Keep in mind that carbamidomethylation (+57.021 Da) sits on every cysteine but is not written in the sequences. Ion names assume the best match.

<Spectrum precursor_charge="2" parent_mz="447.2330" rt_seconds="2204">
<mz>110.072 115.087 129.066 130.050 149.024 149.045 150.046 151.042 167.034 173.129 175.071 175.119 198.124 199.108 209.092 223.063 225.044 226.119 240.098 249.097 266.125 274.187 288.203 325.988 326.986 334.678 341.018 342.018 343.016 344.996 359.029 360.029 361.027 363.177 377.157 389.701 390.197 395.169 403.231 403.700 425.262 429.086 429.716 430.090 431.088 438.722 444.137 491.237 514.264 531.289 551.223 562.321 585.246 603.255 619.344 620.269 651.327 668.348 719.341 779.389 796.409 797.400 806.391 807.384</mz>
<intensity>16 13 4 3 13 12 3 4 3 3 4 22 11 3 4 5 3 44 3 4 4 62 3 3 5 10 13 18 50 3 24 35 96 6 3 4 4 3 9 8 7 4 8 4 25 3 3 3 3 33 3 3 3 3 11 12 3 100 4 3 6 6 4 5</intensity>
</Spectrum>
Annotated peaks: y_1 175.119 | y_2 274.187 | y_3 403.231 | y_4 531.289 | y_5 668.348 | y_5++ 334.678 | y_6 796.409 | b_2 226.119 | b_3 363.177 | b_4 491.237 | b_6 719.341 | y_4-NH3 514.264 | y_5-NH3 651.327 | y_6-H2O++ 389.701 | y_6-NH3++ 390.197 | b_2-NH3 209.092 | b_5-NH3 603.255 | a_2 198.124 | precursor-NH3++ 438.722 | internal QH 266.125 | internal HQE-H2O 377.157 | internal HQE 395.169 | imm H 110.072
Rank 1: PQHQEVR
Confidence: secure
Mods: none
Calculated mass: 892.4515 Da
Precursor mass error: -0.1 ppm
Share of listed intensity explained: 45%
Bonds covered: 6 of 6
From protein: HCLS1-binding protein 3 (HS1BP3, Q53T59)
Position in protein: 25-31
Order not fixed by the main ion series: none

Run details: The sample material stems from Homo sapiens. The peptide ions were fragmented by HCD.